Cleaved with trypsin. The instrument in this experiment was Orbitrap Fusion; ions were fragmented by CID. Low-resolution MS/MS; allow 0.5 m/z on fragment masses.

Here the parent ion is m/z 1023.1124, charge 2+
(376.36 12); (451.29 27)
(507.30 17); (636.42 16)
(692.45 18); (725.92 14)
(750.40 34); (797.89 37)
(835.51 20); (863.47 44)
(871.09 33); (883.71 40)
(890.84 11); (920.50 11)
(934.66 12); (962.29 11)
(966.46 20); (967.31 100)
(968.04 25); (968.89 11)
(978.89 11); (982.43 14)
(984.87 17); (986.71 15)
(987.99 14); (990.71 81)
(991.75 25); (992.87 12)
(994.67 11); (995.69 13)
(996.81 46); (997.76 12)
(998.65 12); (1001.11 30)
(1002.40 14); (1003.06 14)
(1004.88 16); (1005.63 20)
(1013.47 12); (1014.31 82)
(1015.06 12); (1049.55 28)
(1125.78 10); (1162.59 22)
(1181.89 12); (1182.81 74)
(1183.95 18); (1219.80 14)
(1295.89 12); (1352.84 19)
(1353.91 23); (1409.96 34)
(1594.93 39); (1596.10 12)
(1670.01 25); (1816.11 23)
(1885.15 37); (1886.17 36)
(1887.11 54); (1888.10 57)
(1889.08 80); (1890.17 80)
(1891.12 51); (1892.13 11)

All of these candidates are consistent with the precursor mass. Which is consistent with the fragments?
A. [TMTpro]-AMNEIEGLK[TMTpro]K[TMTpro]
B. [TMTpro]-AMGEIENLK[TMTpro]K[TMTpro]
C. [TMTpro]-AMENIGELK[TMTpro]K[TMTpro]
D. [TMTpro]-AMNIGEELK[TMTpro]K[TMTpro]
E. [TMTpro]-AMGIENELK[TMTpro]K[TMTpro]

Option: C; peptide: [TMTpro]-AMENIGELK[TMTpro]K[TMTpro]. For the b and y ions, the match counts are 16 for A, 12 for B, 19 for C, 13 for D and 13 for E.

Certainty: very high, 99%
Ions assigned: 1014.31 precursor-H2O²⁺, 1182.81 y5, 996.81 y3, 863.47 b5, 883.71 y2, 1594.93 b9, 797.89 b9²⁺, 750.40 b4, 1409.96 y7, 1049.55 b7, 451.29 y1, 1670.01 y9, 1162.59 b8, 835.51 y9²⁺ or a5, 1183.95 y5 M+1, 507.30 b2, 636.42 b3, 997.76 y3 M+1, 376.36 b1, 1596.10 b9 M+1, 1295.89 y6, 920.50 b6, 1125.78 y4